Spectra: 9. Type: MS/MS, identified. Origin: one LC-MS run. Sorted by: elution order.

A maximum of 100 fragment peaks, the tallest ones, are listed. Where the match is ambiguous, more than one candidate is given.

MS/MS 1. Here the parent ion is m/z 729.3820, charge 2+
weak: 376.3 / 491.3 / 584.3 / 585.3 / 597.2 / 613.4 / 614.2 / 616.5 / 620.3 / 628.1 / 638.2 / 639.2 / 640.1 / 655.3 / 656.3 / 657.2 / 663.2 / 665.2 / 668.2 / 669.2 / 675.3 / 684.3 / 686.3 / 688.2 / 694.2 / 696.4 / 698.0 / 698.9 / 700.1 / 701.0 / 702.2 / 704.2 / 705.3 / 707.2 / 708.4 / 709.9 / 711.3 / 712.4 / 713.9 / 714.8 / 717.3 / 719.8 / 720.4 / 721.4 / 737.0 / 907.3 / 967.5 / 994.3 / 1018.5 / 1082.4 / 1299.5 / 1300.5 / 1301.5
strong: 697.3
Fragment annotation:
376.3	y1+
1082.4	b8+
Likeliest peptide: (tmt)-SM(ox)SSVTEDK(tmt), probable
Mods: a TMT 6/10/11-plex tag on the N-terminus, oxidation on M2 and a TMT 6/10/11-plex tag on K9
Share of listed intensity explained: 6%
Bond coverage: 1 of 8
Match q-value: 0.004
Neutral mass: 1456.749 Da

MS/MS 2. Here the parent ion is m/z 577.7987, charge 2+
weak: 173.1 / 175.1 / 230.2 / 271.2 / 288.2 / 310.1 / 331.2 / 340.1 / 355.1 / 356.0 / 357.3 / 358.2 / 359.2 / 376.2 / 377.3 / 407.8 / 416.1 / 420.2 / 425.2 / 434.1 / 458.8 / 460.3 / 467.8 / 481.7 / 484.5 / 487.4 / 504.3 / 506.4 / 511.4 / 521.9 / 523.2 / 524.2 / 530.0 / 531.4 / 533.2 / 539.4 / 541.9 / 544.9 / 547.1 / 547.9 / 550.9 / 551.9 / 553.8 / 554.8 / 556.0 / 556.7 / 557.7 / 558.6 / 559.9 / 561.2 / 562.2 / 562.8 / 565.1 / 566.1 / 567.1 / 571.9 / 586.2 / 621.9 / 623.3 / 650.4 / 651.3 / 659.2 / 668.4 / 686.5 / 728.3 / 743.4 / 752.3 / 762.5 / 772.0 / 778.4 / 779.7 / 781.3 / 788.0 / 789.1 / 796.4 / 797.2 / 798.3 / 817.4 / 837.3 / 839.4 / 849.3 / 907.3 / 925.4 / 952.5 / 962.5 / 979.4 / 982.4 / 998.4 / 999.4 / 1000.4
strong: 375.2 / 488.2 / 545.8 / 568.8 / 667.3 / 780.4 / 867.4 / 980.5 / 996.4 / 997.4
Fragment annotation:
780.4	b4+
375.2	y3+
867.4	b5+
568.8	p-H2O++
667.3	y5+
488.2	b2+
980.5	b6+
849.3	b5-H2O+
651.3	b3+
796.4	y6+
962.5	b6-H2O+
359.2	b1+
175.1	y1+
952.5	a6+
358.2	y3-NH3+
331.2	a1+
460.3	a2+
376.2	y3+ isotope
781.3	b4+ isotope
271.2	y2-NH3+
504.3	y4+
778.4	y6-H2O+
839.4	a5+
288.2	y2+
623.3	a3+
668.4	y5+ isotope
Likeliest peptide: (tmt)-EEYESLR, secure
Mods: a TMT 6/10/11-plex tag on the N-terminus
Share of listed intensity explained: 56%
Bond coverage: 6 of 6
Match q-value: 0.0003
Neutral mass: 1153.583 Da

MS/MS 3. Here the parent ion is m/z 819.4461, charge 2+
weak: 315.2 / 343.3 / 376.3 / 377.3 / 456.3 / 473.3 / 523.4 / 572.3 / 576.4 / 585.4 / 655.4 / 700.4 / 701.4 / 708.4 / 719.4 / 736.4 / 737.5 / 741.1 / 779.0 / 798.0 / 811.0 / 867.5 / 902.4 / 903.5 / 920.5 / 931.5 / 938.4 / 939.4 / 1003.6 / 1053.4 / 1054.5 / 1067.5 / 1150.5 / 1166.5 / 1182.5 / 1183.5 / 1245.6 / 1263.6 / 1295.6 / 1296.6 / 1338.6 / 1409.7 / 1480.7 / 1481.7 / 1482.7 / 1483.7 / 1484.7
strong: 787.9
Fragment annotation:
920.5	y6-H2O+
700.4	b4+
736.4	y4+
719.4	y4-NH3+
902.4	b6+
938.4	y6+
376.3	y1+
343.3	b1+
585.4	b3+
1295.6	y9+
456.3	b2+
377.3	y1+ isotope
315.2	a1+
576.4	y3+
Likeliest peptide: (tmt)-IIEDSDC(cam)SIK(tmt), secure
Mods: a TMT 6/10/11-plex tag on the N-terminus, carbamidomethylation on C7 and a TMT 6/10/11-plex tag on K10
Share of listed intensity explained: 19%
Bond coverage: 7 of 9
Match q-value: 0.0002
Neutral mass: 1636.878 Da

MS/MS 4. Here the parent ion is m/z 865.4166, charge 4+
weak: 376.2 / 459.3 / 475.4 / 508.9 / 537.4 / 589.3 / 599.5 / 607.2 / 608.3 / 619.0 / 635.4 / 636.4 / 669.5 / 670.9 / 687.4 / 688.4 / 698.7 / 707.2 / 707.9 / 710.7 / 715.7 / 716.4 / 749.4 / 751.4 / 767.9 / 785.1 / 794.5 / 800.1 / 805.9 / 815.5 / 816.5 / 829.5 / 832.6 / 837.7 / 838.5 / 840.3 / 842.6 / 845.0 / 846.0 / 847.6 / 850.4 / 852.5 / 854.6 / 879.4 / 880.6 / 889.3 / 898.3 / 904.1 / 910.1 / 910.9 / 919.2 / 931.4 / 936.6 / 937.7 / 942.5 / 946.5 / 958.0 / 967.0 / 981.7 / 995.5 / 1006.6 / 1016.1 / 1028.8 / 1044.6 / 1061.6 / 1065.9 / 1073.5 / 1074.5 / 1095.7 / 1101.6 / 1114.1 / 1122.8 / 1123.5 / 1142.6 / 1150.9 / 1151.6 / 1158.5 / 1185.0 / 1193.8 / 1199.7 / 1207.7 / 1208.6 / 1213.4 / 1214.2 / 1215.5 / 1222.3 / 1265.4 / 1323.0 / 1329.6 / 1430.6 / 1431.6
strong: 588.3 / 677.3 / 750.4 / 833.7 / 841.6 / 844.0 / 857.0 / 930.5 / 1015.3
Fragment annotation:
1015.3	y15++
750.4	y4+
844.0	y20+++
677.3	y15+++
588.3	b4+
930.5	b7+
841.6	y12++
687.4	b5+
904.1	b23+++
1065.9	y16++
785.1	y11++
910.1	y13++
635.4	y3+
815.5	b6+
942.5	b24+++
607.2	y13+++
879.4	y5+
767.9	y18+++
1222.3	b21++
1122.8	y17++
931.4	b7+ isotope
805.9	y19+++
751.4	y4+ isotope
376.2	y1+
508.9	y6++
1044.6	b8+
880.6	y5+ isotope
1430.6	b12+
816.5	b6+ isotope
688.4	b5+ isotope
1073.5	y7+
1061.6	b18++
459.3	b3+
1158.5	b9+
636.4	y3+ isotope
981.7	b17++
589.3	b4+ isotope
1431.6	b12+ isotope
1329.6	b11+
475.4	y2+
1074.5	y7+ isotope
Likeliest peptide: (tmt)-ASAEVQDNNGNTPLHLAC(cam)TYGHEDC(cam)VK(tmt), secure
Mods: a TMT 6/10/11-plex tag on the N-terminus, carbamidomethylation on C18, carbamidomethylation on C25 and a TMT 6/10/11-plex tag on K27
Share of listed intensity explained: 55%
Bond coverage: 22 of 26
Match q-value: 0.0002
Neutral mass: 3457.637 Da

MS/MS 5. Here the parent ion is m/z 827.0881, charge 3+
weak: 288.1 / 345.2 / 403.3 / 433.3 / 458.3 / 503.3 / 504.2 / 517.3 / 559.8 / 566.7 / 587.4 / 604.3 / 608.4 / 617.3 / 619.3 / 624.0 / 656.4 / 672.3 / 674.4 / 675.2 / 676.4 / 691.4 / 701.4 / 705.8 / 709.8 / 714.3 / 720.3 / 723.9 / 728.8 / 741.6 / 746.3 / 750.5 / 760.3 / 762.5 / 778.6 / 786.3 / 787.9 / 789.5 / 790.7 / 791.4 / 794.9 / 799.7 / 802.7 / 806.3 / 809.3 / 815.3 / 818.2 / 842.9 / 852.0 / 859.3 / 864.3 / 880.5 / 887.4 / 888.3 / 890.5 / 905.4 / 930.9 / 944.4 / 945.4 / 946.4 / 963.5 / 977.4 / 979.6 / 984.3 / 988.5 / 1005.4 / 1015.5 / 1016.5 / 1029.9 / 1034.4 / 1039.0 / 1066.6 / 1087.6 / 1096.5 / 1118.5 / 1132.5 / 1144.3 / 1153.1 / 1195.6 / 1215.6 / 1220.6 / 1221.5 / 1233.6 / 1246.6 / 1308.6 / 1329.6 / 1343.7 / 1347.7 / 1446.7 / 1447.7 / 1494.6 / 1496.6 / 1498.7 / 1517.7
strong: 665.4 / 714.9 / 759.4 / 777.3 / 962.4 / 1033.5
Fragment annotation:
714.9	b12-H2O++
759.4	b13++
962.4	y9+
1033.5	y10+
665.4	b11-H2O++
777.3	y7+
674.4	b11++
750.5	b13-H2O++
880.5	b16++
619.3	y5+
723.9	b12++
1246.6	b10+
905.4	y8+
559.8	b9++
720.3	y6+
1132.5	y11+
1118.5	b9+
787.9	b14++
1015.5	y10-H2O+
930.9	b17++
944.4	y9-H2O+
604.3	b4+
1153.1	b21++
1446.7	b12+
890.5	b7+
1034.4	y10+ isotope
963.5	y9+ isotope
762.5	b6+
288.1	y2+
1005.4	b8+
1233.6	y12+
852.0	b15++
691.4	b5+
1096.5	b20++
403.3	y3+
842.9	b15-H2O++
1517.7	b13+
1343.7	y13-H2O+
566.7	y11++
887.4	y8-H2O+
1447.7	b12+ isotope
945.4	y9-H2O+ isotope
1347.7	b11+
Likeliest peptide: (tmt)-SSSLSAQDLQTVAGQGTDTDLR, secure
Mods: a TMT 6/10/11-plex tag on the N-terminus
Share of listed intensity explained: 74%
Bond coverage: 17 of 21
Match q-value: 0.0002
Neutral mass: 2478.242 Da

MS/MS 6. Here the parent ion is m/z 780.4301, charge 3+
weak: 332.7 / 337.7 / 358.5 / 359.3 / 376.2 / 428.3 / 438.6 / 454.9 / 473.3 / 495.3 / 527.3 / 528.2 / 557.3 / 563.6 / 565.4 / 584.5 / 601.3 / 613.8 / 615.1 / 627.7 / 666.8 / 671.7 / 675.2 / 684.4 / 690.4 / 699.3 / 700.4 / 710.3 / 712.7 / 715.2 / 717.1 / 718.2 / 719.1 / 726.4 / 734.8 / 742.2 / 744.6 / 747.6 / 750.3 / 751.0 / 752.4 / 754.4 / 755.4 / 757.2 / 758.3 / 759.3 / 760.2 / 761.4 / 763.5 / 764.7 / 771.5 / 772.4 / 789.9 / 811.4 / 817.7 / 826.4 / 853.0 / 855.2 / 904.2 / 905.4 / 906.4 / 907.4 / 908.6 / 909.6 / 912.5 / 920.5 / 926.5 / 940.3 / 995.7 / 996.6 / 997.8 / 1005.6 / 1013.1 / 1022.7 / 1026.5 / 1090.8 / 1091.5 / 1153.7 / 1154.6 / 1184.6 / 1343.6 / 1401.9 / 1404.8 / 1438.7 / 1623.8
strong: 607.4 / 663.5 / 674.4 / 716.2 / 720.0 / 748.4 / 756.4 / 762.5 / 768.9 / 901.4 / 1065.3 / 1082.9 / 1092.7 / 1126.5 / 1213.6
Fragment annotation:
720.0	y13++
901.4	b6+
607.4	y10++
1213.6	y10+
1082.9	b18++
1126.5	b9+
674.4	b4+
761.4	y6+
1026.5	b17++
428.3	b2+
1438.7	y13+
789.9	b13++
527.3	b3+
675.2	b4+ isotope
Likeliest peptide: (tmt)-TPVM(ox)VQPGAPQQVMTQIIR, probable
Mods: a TMT 6/10/11-plex tag on the N-terminus and oxidation on M4
Share of listed intensity explained: 28%
Bond coverage: 8 of 18
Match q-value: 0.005
Neutral mass: 2338.268 Da

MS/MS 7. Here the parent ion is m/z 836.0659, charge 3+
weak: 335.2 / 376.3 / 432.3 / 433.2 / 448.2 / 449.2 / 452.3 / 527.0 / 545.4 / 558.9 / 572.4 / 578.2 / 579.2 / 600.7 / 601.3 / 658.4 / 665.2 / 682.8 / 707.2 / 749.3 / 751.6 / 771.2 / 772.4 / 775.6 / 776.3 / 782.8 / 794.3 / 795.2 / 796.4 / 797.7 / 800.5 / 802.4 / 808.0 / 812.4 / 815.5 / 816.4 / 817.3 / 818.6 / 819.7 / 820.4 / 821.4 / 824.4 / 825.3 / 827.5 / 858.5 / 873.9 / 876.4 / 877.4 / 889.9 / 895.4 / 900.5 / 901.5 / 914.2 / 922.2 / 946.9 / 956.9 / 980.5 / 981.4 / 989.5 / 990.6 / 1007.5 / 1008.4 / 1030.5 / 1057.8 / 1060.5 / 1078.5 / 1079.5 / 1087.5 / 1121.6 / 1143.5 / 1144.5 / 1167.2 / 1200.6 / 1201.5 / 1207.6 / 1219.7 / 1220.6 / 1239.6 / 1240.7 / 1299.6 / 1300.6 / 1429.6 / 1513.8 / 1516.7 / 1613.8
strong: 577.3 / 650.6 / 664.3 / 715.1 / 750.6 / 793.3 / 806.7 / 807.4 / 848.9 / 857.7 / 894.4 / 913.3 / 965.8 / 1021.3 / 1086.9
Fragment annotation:
750.6	b11++
857.7	b13++
1086.9	b17++
807.4	b12++
664.3	y5+
894.4	y7+
650.6	b9++
965.8	b15++
715.1	b10++
577.3	y4+
793.3	y6+
448.2	y3+
895.4	y7+ isotope
802.4	b5-H2O+
794.3	y6+ isotope
665.2	y5+ isotope
1030.5	b16++
335.2	y2+
578.2	y4+ isotope
1143.5	b7+
1299.6	b9+
980.5	b6+
1007.5	y8+
1078.5	y9+
1300.6	b9+ isotope
922.2	b14++
1079.5	y9+ isotope
1008.4	y8+ isotope
1200.6	b8+
876.4	y7-H2O+
981.4	b6+ isotope
989.5	y8-H2O+
820.4	b5+
749.3	b4+
449.2	y3+ isotope
1201.5	b8+ isotope
1207.6	y10+
682.8	y12++
776.3	y6-NH3+
990.6	y8-H2O+ isotope
1060.5	y9-H2O+
Likeliest peptide: (tmt)-VEYQAC(cam)YGVEALTESELC(cam)R, secure
Mods: a TMT 6/10/11-plex tag on the N-terminus, carbamidomethylation on C6 and carbamidomethylation on C18
Share of listed intensity explained: 56%
Bond coverage: 14 of 18
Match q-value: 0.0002
Neutral mass: 2505.176 Da

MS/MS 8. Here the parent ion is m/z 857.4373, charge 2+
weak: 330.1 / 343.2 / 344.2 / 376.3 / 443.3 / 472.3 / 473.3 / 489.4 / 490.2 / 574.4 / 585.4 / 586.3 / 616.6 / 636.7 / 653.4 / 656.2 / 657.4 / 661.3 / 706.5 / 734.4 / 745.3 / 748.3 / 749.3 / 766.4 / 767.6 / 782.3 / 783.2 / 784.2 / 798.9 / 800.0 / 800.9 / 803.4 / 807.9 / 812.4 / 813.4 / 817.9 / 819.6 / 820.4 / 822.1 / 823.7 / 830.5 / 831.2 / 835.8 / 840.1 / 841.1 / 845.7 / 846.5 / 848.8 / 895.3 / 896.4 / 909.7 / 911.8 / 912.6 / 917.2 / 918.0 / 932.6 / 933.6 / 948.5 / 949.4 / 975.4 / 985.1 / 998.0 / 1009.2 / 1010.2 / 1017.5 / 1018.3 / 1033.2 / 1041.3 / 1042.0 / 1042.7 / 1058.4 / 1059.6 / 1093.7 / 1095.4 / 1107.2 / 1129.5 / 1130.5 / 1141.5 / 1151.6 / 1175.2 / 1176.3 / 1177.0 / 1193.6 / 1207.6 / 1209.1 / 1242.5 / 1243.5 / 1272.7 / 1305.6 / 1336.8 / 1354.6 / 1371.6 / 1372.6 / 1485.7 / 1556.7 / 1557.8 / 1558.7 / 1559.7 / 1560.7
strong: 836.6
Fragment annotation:
656.2	b4+
472.3	b2+
1242.5	y9+
1129.5	y8+
585.4	b3+
895.3	y6+
819.6	b5+
932.6	b6+
657.4	b4+ isotope
782.3	y5+
1058.4	y7+
1371.6	y10+
896.4	y6+ isotope
1193.6	b8+
1354.6	y10-NH3+
Likeliest peptide: (tmt)-IELAYLC(cam)TC(cam)WR, probable
Mods: a TMT 6/10/11-plex tag on the N-terminus, carbamidomethylation on C7 and carbamidomethylation on C9
Share of listed intensity explained: 15%
Bond coverage: 7 of 10
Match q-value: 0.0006
Neutral mass: 1712.860 Da

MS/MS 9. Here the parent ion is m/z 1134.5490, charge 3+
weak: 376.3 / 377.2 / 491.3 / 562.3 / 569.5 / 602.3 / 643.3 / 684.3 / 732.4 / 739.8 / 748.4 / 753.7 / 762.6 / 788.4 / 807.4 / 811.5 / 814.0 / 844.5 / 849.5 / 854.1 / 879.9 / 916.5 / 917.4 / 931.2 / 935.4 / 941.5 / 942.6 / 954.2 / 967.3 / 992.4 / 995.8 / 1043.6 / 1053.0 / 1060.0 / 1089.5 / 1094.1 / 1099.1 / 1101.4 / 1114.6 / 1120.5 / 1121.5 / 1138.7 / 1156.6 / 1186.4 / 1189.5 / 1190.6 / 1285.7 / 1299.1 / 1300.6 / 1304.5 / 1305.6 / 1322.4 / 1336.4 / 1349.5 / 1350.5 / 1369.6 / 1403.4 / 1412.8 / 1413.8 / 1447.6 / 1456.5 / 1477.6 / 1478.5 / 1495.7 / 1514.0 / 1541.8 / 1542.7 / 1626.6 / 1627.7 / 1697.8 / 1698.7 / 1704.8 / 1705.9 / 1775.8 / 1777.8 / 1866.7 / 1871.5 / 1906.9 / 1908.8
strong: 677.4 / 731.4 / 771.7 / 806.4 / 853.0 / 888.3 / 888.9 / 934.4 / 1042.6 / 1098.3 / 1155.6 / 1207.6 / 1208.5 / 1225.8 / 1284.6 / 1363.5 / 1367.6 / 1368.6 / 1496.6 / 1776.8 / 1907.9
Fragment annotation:
1098.3	b17++
771.7	b12++
1367.6	y9+
888.9	b14++
1363.5	b21++
731.4	b5+
1207.6	y8+
806.4	y5+
853.0	b13++
934.4	y6+
1368.6	y9+ isotope
677.4	y4+
1776.8	b14+ isotope
1042.6	b8+
1284.6	b10+
1208.5	y8+ isotope
1907.9	b15+ isotope
1155.6	b9+
1496.6	y10+ isotope
1120.5	y7+
1495.7	y10+
1775.8	b14+
941.5	b7+
1906.9	b15+
1541.8	b12+
1704.8	b13+
1156.6	b9+ isotope
1285.7	b10+ isotope
954.2	b15++
1705.9	b13+ isotope
1412.8	b11+
562.3	y3+
1336.4	y20++
917.4	y6-NH3+
491.3	y2+
1542.7	b12+ isotope
376.3	y1+
732.4	b5+ isotope
1697.8	y12+
748.4	y10++
807.4	y5+ isotope
814.0	y11++
916.5	y6-H2O+
762.6	b12-H2O++
931.2	y13++
1299.1	b20++
1626.6	y11+
1413.8	b11+ isotope
1043.6	b8+ isotope
935.4	y6+ isotope
1514.0	b24++
849.5	y12++
942.6	b7+ isotope
1350.5	y9-NH3+
1349.5	y9-H2O+
788.4	y5-H2O+
602.3	b4+
1189.5	y8-H2O+
1138.7	b9-NH3+
1477.6	y10-H2O+
1121.5	y7+ isotope
1698.7	y12+ isotope
377.2	y1+ isotope
684.3	y9++
Likeliest peptide: (tmt)-LTASEPLTLEQEYAMQC(cam)SWQEDADK(tmt), secure
Mods: a TMT 6/10/11-plex tag on the N-terminus, carbamidomethylation on C17 and a TMT 6/10/11-plex tag on K25
Share of listed intensity explained: 82%
Bond coverage: 20 of 24
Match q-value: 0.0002
Neutral mass: 3400.625 Da

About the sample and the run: The biological material was derived from Homo sapiens. The sample: run type: fraction series; strain: Jurkat; material: cells; health: T-cell acute lymphoblastic leukemia cell line; time: 4 hours; tmt channels: vehicle (DMSO) x3, ALV1 1 µM, ALV2 1 µM; fraction: 5. Cleavage enzyme: trypsin. Acquisition: CID on Orbitrap Fusion Lumos. Fragments were measured at unit resolution, so match them within 0.5 m/z.